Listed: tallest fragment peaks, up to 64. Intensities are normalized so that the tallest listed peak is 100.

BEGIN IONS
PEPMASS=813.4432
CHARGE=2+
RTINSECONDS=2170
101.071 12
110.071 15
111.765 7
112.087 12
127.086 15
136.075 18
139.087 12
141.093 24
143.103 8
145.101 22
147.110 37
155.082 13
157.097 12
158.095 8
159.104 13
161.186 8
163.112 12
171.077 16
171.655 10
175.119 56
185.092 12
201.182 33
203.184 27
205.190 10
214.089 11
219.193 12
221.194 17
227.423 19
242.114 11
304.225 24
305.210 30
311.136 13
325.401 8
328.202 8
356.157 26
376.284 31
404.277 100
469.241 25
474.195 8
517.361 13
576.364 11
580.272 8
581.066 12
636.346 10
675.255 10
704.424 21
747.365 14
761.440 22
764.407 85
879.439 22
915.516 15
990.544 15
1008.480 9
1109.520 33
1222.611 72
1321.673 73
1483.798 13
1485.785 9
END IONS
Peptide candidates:
1. [+304.2054]-VLTEDQYQAVR: 0.99
PTMs: an iTRAQ 8-plex tag on the N-terminus
Molecular formula: C64[13C]7H116N19[15N]O23
Calculated monoisotopic mass: 1624.8727 Da
Cleavages seen: 7 of 10
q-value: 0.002
Protein: Apoptosis-associated speck-like protein containing a CARD (PYCARD, A0A0A7MD22)
Taxon: Capra hircus
Observed mass: 1624.872 Da
Ions assigned:
175.119	y(1)
636.346	y(5)
764.407	y(6)
879.439	y(7)
1008.480	y(8)
1109.520	y(9)
1222.611	y(10)
404.277	b(1)
517.361	b(2)
990.544	b(6)
158.095	y(1)-NH3
328.202	y(3)-NH3
747.365	y(6)-NH3
376.284	a(1)
101.071	imm(Q)
112.087	imm(R-NH3)
136.075	imm(Y)
305.210	cleaved tag

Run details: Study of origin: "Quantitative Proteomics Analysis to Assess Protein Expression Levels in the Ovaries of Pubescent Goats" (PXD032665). This sample is of Capra hircus origin. Conditions of this sample: strain: Anhui white goat; material: ovary; itraq mix: prepubertal and pubertal ovaries. Protease for the digest: trypsin. The mass spectrometer was Q Exactive HF.